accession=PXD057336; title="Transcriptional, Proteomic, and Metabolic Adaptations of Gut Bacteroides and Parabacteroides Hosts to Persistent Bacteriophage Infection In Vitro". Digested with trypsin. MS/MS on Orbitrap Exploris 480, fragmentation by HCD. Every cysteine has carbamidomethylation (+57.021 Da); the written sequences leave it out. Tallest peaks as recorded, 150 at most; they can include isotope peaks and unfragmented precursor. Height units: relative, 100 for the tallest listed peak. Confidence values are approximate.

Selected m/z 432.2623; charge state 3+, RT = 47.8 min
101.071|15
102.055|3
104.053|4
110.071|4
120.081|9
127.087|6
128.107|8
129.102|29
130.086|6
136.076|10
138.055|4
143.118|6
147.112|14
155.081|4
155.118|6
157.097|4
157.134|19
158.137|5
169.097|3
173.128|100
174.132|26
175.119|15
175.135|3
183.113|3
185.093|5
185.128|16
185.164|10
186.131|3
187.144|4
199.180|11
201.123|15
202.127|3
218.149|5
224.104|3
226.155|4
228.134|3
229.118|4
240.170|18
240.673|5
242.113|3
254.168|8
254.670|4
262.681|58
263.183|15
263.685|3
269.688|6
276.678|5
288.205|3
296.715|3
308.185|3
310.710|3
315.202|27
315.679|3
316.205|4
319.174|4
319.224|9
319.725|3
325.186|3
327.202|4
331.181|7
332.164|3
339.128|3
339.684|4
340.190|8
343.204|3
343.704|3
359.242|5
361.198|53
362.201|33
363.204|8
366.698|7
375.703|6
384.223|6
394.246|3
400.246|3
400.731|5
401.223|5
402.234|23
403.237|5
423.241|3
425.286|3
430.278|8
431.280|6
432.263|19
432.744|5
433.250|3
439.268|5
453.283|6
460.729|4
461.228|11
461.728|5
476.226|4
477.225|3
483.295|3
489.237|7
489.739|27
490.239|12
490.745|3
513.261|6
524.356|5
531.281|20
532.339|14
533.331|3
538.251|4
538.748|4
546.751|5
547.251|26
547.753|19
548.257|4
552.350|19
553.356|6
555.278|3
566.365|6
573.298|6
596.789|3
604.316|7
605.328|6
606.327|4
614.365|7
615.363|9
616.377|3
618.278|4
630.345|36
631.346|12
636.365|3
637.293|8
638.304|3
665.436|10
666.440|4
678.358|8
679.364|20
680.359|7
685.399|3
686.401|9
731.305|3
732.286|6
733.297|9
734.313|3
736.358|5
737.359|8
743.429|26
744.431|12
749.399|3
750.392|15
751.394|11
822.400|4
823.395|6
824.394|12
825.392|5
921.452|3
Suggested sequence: PKNLVIVESPAK (confident, 99%)
Theoretical neutral mass: 1293.7656 Da; Share of listed intensity explained: 24%; Bonds covered: 9 of 11; From protein: DNA topoisomerase 1 (topA, A0A139L1X4); Protein's organism: Bacteroides intestinalis; Stretches of unproven order: P1-K2, N3-L4
Assigned peaks: 102.055 Imm-E, 129.102 y1-H2O, 130.086 y1-NH3, 147.112 y1, 201.123 y2-NH3, 202.127 y2-NH3 iso1, 218.149 y2, 226.155 b2, 276.678 b5^2, 315.202 y3, 315.679 y6^2, 316.205 y3 iso1, 327.202 internal-NLV, 384.223 y4-H2O, 402.234 y4, 403.237 y4 iso1, 425.286 a4, 432.263 precursor^3, 453.283 b4, 524.356 a5, 531.281 y5, 552.350 b5, 553.356 b5 iso1, 630.345 y6, 631.346 y6 iso1, 665.436 b6, 666.440 b6 iso1, 743.429 y7, 744.431 y7 iso1